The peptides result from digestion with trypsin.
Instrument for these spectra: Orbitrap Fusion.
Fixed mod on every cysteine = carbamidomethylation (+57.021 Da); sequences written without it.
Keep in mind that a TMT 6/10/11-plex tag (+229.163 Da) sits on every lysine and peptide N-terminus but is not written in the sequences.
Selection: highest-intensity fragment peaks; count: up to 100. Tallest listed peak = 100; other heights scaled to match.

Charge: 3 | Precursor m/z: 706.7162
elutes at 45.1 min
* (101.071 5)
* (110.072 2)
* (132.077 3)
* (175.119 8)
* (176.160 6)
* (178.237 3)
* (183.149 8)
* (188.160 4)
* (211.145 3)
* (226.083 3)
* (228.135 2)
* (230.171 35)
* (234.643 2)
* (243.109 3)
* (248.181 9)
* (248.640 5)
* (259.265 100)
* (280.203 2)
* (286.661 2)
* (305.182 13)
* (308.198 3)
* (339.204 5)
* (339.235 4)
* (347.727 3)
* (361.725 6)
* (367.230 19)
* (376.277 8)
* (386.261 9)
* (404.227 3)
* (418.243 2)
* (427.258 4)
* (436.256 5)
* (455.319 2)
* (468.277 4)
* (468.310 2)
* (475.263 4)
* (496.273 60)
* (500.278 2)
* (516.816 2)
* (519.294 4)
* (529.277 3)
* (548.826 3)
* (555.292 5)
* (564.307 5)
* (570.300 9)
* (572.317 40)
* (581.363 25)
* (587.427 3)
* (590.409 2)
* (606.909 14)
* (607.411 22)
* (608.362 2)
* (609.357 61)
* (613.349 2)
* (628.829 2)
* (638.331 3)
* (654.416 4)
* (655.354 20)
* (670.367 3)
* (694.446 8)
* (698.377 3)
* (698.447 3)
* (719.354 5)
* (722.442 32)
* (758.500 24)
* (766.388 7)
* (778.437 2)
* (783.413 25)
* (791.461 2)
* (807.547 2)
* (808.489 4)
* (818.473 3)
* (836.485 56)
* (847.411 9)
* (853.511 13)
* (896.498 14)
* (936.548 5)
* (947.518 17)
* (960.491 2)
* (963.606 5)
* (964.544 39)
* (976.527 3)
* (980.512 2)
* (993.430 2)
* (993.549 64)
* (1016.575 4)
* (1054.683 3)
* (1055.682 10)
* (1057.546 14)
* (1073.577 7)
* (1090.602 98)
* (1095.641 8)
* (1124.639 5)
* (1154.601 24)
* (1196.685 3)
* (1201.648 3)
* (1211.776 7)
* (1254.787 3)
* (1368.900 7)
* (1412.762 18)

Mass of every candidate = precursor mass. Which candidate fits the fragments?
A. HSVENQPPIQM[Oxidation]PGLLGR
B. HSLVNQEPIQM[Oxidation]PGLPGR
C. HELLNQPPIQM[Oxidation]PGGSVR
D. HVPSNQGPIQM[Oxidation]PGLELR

The answer is HELLNQPPIQM[Oxidation]PGGSVR, option C. Counting the matched b and y ions gives 3 for A, 2 for B, 20 for C and 4 for D.

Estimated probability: 99%
Fragment ions:
175.12  y1
418.24  y4
475.26  y5
572.32  y6
286.66  y6²⁺
719.35  y7
847.41  y8
960.49  y9
1057.55  y10
529.28  y10²⁺
1154.60  y11
367.23  b1
496.27  b2
248.64  b2²⁺
609.36  b3
305.18  b3²⁺
722.44  b4
361.73  b4²⁺
836.49  b5
964.54  b6
555.29  y6-NH3
655.35  y7-CH4SO
783.41  y8-CH4SO
896.50  y9-CH4SO
993.55  y10-CH4SO
1090.60  y11-CH4SO
818.47  b5-H2O
947.52  b6-NH3
339.24  a1
468.28  a2
581.36  a3
694.45  a4
808.49  a5
936.55  a6
183.15  internal PI-CO
211.15  internal PI
228.14  internal LN
243.11  internal NQ
308.20  internal PPI
339.20  internal PIQ
436.26  internal QPPI
101.07  imm Q
110.07  imm H
230.17  tag ion